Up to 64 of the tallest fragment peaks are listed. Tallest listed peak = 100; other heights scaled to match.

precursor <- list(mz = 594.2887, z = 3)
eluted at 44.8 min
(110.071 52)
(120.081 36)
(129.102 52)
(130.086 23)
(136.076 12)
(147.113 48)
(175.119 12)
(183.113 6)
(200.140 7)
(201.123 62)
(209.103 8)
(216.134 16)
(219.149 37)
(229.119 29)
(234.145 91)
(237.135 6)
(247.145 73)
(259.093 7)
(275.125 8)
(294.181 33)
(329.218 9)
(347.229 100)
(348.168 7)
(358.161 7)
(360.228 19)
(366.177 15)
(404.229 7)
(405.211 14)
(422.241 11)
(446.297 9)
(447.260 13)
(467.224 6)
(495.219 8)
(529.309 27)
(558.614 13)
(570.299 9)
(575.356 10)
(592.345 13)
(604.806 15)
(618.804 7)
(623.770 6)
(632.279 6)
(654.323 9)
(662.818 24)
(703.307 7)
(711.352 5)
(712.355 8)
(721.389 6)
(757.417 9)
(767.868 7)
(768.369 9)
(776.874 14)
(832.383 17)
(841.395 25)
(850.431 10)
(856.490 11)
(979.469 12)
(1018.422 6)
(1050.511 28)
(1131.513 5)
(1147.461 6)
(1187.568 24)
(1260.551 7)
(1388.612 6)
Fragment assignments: a2 at 201.123 | y1-H2O at 129.102 | Imm-H at 110.071 | y1 at 147.113 | Imm-F at 120.081 | y2 at 294.181 | b2 at 229.119 | y9 at 1050.511 | y14++ at 841.395 | y10 at 1187.568 | y11++ at 662.818 | y1-NH3 at 130.086 | y14-H2O++ at 832.383 | b6++ at 366.177 | y3-NH3 at 405.211 | y13++ at 776.874 | y5 at 592.345 | y8 at 979.469 | y3 at 422.241 | y7 at 850.431 | y13-H2O++ isotope at 768.369 | internal HA at 209.103 | y12++ at 712.355 | internal HH at 275.125 | internal EEVH at 495.219 | y3-H2O at 404.229 | y13-H2O++ at 767.868 | b3 at 358.161 | internal EE at 259.093 | b11++ at 623.770 | internal VH at 237.135 | y6 at 721.389
Putative IDs:
* VEEVHHAEEEGIQFK | 0.99
Modifications: none; Formula: C78H117N21O27; Calculated monoisotopic mass: 1779.8428 Da; Error: +0.8 ppm; Bond coverage: 14 of 14; Protein match: NADPH-dependent glutamate synthase (gltA, A0A857DIQ5); Position in protein: 321-335; Species: Dehalobacter restrictus; Precursor neutral mass: 1779.844 Da; Stretches of unproven order: none

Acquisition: The sample comes from Dehalobacter restrictus. The protein sample was treated with trypsin for digestion. Recorded with HCD fragmentation (instrument: Orbitrap Exploris 480).